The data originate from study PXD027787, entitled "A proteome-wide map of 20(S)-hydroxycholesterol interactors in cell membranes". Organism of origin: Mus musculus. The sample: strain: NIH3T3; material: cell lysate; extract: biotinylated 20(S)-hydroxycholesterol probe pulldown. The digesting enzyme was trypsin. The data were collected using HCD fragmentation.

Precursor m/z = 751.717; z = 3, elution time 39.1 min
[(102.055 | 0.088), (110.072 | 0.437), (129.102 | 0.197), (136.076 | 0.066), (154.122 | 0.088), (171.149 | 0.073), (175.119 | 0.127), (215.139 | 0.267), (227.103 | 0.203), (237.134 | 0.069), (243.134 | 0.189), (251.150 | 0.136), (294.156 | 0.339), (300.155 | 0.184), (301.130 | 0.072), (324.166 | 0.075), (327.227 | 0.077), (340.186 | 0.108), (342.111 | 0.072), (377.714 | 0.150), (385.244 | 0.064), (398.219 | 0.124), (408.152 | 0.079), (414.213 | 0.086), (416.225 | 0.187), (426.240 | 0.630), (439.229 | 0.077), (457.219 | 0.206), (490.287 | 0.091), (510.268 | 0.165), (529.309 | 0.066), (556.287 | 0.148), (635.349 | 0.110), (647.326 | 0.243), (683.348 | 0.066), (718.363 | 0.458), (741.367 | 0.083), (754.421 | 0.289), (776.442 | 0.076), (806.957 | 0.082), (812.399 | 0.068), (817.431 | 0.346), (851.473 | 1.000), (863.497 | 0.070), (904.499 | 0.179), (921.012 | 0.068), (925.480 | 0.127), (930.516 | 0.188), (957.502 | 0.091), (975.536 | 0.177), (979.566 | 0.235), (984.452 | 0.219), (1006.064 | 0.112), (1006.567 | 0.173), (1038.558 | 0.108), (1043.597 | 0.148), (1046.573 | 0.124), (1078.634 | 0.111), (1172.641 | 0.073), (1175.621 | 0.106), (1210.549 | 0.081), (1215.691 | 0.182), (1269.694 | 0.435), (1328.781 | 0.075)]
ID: (+43.01)-IHYVGQNEPELLVAHAYTR (fairly high, 85%)
Modified residues: carbamylation on the N-terminus
Elemental formula: C101H153N29O30
Monoisotopic mass: 2252.1338 Da
Share of listed intensity explained: 41%
Bond coverage: 14 of 18
Species: Mus musculus
Observed mass: 2252.129 Da
Fragment annotation:
y6 718.363
imm(H) 110.072
y11 1269.694
y7 817.431
b2 294.156
y5 647.326
b8 984.452
b3 457.219
a1 129.102
y8 930.516
y4 510.268
y9 1043.597
b4 556.287
y1 175.119
y11^2+ 635.349
internal-PEL 340.186
imm(E) 102.055
b6 741.367
b10 1210.549
y3 439.229
y5^2+ 324.166
y10 1172.641
imm(Y) 136.076